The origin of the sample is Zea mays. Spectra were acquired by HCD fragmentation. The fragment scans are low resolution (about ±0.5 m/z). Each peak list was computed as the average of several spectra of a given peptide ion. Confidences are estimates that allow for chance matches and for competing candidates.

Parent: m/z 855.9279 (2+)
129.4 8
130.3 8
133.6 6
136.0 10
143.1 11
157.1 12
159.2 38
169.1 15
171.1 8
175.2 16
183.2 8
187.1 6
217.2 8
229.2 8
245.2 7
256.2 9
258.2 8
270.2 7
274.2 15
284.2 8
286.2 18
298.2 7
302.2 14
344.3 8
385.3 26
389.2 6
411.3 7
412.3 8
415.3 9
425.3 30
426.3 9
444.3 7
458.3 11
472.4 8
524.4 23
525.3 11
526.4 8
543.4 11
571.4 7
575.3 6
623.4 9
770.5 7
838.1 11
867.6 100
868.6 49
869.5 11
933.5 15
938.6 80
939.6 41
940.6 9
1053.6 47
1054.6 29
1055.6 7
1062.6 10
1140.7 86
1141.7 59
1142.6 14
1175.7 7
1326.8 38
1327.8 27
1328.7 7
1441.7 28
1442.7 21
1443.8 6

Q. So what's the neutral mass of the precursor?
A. The neutral mass is 1709.841 Da, from (m/z − 1.00728) × 2.

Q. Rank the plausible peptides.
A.
* VGIDWSDAPFVVSYR - 99%

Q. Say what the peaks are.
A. 136.0 -> Y immonium, 157.1 -> b(2), 159.2 -> W immonium, 175.2 -> y(1), 270.2 -> b(3), 385.3 -> b(4), 425.3 -> y(3), 426.3 -> y(3) isotope, 524.4 -> y(4), 525.3 -> y(4) isotope, 543.4 -> a(5), 571.4 -> b(5), 623.4 -> y(5), 770.5 -> y(6), 867.6 -> y(7), 868.6 -> y(7) isotope, 938.6 -> y(8), 939.6 -> y(8) isotope, 1053.6 -> y(9), 1054.6 -> y(9) isotope, 1140.7 -> y(10), 1141.7 -> y(10) isotope, 1326.8 -> y(11), 1327.8 -> y(11) isotope, 1441.7 -> y(12), 1442.7 -> y(12) isotope

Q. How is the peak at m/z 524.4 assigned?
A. m/z: 524.4 | Ion: y(4) | Description: the last 4 residues (VSYR), charge 1+

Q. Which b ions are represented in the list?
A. b2, b3, b4 and b5.